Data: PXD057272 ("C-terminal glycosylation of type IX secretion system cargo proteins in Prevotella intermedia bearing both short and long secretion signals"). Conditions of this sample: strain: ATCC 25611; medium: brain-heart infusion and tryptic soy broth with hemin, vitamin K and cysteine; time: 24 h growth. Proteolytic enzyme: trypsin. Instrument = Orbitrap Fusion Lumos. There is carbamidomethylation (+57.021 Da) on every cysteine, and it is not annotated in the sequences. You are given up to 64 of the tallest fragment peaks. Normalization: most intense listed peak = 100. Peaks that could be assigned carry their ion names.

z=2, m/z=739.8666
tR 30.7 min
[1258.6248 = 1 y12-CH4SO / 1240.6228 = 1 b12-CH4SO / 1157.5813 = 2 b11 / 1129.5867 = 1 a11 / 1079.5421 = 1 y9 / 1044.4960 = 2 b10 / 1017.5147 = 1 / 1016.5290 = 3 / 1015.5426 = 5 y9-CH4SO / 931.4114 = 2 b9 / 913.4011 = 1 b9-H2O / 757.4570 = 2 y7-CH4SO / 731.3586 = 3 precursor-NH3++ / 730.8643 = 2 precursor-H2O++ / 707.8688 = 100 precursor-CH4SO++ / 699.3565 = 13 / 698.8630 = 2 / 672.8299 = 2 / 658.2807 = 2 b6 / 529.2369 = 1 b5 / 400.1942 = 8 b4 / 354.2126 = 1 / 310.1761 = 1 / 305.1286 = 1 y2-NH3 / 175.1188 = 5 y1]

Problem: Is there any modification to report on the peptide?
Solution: Yes, the peptide is modified: oxidation on M12.

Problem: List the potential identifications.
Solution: RAGDEEVSSILM(ox)R (prob. 99%)